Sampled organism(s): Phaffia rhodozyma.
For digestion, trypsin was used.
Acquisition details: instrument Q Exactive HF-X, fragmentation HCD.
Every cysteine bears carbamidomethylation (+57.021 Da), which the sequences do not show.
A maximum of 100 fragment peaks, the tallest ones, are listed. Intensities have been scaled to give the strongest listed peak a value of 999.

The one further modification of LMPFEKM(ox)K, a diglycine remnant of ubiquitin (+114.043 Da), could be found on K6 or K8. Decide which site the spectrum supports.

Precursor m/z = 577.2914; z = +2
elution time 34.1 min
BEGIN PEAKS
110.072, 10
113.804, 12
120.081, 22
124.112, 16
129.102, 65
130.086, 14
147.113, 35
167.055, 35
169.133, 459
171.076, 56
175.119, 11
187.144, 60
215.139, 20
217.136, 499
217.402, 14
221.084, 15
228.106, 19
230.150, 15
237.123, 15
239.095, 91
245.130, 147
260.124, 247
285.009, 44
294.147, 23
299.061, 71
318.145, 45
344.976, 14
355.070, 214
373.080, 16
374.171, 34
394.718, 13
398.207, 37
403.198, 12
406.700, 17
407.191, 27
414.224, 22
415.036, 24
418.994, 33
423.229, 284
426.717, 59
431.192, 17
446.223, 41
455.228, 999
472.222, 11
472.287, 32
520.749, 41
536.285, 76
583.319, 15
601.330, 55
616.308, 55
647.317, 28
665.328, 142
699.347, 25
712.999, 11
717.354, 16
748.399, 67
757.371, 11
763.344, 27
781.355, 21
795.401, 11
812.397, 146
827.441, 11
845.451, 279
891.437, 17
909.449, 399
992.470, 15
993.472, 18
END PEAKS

The modification resides on K6; written in full, LMPFEK(gg)M(ox)K. Judged by y1 at 147.113 and y2 at 294.147, the fit is to K6 and not to K8.

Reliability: secure, 99%
Matched peaks: y1 = 147.113, y2 = 294.147, y3 = 536.285, y4 = 665.328, y5 = 812.397, y5^2+ = 406.700, y6 = 909.449, y6^2+ = 455.228, y7^2+ = 520.749, b2 = 245.130, y1-H2O = 129.102, y1-NH3 = 130.086, y2-CH4SO = 230.150, y3-CH4SO = 472.287, y4-CH4SO = 601.330, y4-H2O = 647.317, y5-CH4SO = 748.399, y6-CH4SO = 845.451, y6-H2O = 891.437, y6-CH4SO^2+ = 423.229, y6-H2O^2+ = 446.223, a2 = 217.136, int(PFE) = 374.171, int(PFEK(gg)) = 616.308, int(PFEK(gg)M(ox)) = 763.344, imm F = 120.081